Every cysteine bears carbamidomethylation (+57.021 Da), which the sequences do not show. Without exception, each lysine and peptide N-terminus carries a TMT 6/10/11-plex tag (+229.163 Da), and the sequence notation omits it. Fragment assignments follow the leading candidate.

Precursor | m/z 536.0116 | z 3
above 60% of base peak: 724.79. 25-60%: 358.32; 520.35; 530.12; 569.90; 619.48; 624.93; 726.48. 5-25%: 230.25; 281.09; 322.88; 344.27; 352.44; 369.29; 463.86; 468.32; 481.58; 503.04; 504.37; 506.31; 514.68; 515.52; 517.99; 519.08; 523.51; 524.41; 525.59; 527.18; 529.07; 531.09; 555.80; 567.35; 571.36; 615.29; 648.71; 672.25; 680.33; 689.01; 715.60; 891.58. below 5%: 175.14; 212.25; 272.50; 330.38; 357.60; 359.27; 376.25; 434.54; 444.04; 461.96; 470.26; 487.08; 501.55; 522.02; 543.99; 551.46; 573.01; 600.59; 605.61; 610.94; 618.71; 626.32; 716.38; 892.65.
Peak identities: y1+ 175.14, b1+ or b2++ 358.32, y3+ 369.29, b4++ 463.86, y4+ 468.32, b5++ 520.35, parent-H2O+++ 530.12, y5+ 567.35, b6++ 569.90, b7++ 619.48, y9++ 624.93, b2+ 715.60, y8+ 891.58, y8+ isotope 892.65
Peptide call: QKPNLVVPPR
P(correct): 99%
Modifications: only the fixed ones; Elemental formula: C68[13C]8H130N18[15N]2O17; Backbone bonds with an ion: 7 of 9; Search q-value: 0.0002; Protein: CUB domain-containing protein (PAPYR_7798, A0ABQ8UGP8); Location: 852-861; Protein's organism: Paratrimastix pyriformis; Neutral mass: 1605.013 Da; Stretches of unproven order: P3-N4

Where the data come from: Organism(s): Paratrimastix pyriformis. Cleaved with trypsin. Fragment spectra were generated by CID and measured on Orbitrap Fusion. The fragment scans are low resolution (about ±0.5 m/z).